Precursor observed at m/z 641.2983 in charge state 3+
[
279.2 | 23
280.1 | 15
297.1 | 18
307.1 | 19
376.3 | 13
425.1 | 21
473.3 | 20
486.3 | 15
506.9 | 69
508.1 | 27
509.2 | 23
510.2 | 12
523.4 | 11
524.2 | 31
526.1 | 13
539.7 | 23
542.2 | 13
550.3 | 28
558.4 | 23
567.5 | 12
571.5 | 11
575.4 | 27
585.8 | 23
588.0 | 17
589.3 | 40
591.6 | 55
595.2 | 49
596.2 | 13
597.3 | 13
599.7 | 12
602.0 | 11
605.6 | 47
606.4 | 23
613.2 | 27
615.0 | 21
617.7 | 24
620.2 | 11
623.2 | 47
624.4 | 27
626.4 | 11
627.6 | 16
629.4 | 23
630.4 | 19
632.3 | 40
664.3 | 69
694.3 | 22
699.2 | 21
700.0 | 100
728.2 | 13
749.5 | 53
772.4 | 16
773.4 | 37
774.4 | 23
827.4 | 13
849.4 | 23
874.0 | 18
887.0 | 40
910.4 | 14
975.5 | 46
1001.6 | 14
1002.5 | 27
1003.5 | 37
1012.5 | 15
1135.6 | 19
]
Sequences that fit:
1. (+229.16)-NYVDQYSEVAVQM(+15.99)M | probable
2. (+229.16)-NYVDQYSEVAVQMM(+15.99) | unlikely
Positional isomers that this scan does not fully resolve.
Modified residues: a TMT 6/10/11-plex tag on the N-terminus and oxidation on M13 | Theoretical neutral mass: 1920.8800 Da | Mass error: -3.6 ppm | Cleavages seen: 9 of 13 | Protein: Prosaposin (Psap, P10960) | Taxon: Rattus norvegicus | Peptide ends: one end was not made by the enzyme | Order not fixed by the main ion series: N1-Q5
Identified fragments (best match):
297.1 y(2)
425.1 y(3)
524.2 y(4)
550.3 b(7)++
589.3 b(3)-NH3
595.2 y(5)
596.2 y(5) M+1
615.0 b(8)++
664.3 b(9)++
694.3 y(6)
700.0 b(10)++
749.5 b(11)++
849.4 b(5)
887.0 b(13)++
910.4 y(8)
1012.5 b(6)

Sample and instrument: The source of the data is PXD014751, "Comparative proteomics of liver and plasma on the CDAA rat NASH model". The analysed material came from Rattus norvegicus. Conditions of this sample: strain: Han Wistar (RjHan:WI); time: 12 weeks on diet; diet: CDAA and CSAA animals mixed in one TMT plex. Digestion was done with trypsin. Instrument: Orbitrap Fusion Lumos, CID. Expect fragment mass errors of up to 0.5 m/z.